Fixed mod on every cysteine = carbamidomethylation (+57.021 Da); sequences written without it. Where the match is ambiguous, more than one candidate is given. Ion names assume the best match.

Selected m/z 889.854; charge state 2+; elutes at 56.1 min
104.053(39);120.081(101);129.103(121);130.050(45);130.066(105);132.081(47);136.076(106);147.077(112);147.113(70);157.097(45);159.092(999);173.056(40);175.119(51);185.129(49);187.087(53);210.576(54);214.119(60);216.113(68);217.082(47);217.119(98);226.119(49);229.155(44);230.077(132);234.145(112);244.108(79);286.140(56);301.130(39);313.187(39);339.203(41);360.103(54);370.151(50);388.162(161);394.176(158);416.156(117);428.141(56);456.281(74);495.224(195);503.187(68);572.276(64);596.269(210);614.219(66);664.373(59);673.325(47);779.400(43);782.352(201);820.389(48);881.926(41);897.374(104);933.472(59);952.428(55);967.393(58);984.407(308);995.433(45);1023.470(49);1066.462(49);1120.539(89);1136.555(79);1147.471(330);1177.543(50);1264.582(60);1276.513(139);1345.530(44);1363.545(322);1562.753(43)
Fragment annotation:
mz,ion
147.113,y1 +K
234.145,y2 +S
394.176,y3 +C
495.224,y4 +T
596.269,y5 +T
782.352,y6 +W
897.374,y7 +D
984.407,y8 +S
1147.471,y9 +Y
1276.513,y10 +E
1363.545,y11 +S
173.056,b2 +DG
230.077,b3 +G
416.156,b4 +W
503.187,b5 +S
129.103,y1-H2O
217.119,y2-NH3
1345.530,y11-H2O
614.219,b6-H2O
388.162,a4
216.113,GW-CO internal
217.082,SE internal
244.108,GW internal
301.130,GGW internal
136.076,Imm-Y
159.092,Imm-W
Candidate: DGGWSEYSDWTTCSK
Match probability: 99%
Calculated mass: 1777.6890 Da; Backbone bonds with an ion: 13 of 14; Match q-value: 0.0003; From protein: Hemicentin-1-like (LOC116297261, A0A6P8I0R0); Residues the ladder does not order: D1-G2

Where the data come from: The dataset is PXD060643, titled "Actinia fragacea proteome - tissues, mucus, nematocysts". The sample is from Actinia fragacea. Sample conditions: extract: SDT buffer protein extract, trypsin digest. The proteins were cleaved with trypsin. Which instrument and fragmentation? Q Exactive HF and HCD.